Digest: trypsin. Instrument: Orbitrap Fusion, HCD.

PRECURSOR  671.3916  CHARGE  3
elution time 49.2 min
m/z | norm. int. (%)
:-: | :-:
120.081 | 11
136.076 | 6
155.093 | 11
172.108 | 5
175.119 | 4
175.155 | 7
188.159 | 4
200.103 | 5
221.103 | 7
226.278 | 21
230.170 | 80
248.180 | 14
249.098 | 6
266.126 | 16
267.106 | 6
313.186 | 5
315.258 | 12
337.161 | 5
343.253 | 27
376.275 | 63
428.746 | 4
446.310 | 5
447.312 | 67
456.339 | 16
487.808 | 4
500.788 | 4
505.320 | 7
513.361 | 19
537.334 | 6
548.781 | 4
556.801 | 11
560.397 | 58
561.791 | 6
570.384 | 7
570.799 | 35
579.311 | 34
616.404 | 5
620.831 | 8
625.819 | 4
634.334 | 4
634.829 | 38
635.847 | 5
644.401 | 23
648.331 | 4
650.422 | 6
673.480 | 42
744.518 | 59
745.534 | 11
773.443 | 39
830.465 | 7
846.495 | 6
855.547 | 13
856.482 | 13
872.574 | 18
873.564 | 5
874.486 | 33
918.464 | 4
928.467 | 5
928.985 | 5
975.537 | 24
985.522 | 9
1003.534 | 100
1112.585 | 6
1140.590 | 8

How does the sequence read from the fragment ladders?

Precursor m/z 671.3916, charge 3+, neutral mass 2011.153 Da.

Start at 19.018 (water plus a proton) and follow the y series from the C-terminus:
y1 376.275: +357.257 = K(+229.16)
y2 447.312: +71.037 = A
y3 560.397: +113.085 = L/I
y4 673.480: +113.083 = L/I
y5 744.518: +71.038 = A
y6 872.574: +128.056 = Q
Delta (MH+ - last y): 1139.59 = a stretch of undetermined residues

b-ion series, N-terminus onward, starting at 1.007 (a proton):
b1 343.253: +342.246 = L/I with the terminal +229.16
b2 456.339: +113.086 = L/I
b3 513.361: +57.022 = G
b4 644.401: +131.040 = M
b5 773.443: +129.042 = E
b6 874.486: +101.043 = T
b7 1003.534: +129.048 = E
b8 1140.590: +137.056 = H

(tmt)-LLGMETEHQALLAK(tmt) matches; calculated mass 2011.154 Da. The steps do not tell L from I, so the letters chosen there are not shown by the ladders.

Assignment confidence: almost certain, 99%
Annotation: {"376.275": "y1+", "447.312": "y2+", "560.397": "y3+", "673.480": "y4+", "744.518": "y5+", "872.574": "y6+", "505.320": "y7++", "343.253": "b1+", "456.339": "b2+", "513.361": "b3+", "644.401": "b4+", "773.443": "b5+", "874.486": "b6+", "1003.534": "b7+", "1140.590": "b8+", "570.799": "b8++", "634.829": "b9++", "855.547": "y6-NH3+", "856.482": "b6-H2O+", "985.522": "b7-H2O+", "561.791": "b8-H2O++", "625.819": "b9-H2O++", "315.258": "a1+", "616.404": "a4+", "846.495": "a6+", "975.537": "a7+", "172.108": "int QA-CO", "200.103": "int QA", "249.098": "int EH-H2O", "266.126": "int HQ", "267.106": "int EH", "313.186": "int QAL", "337.161": "int HQA", "230.170": "intact tag"}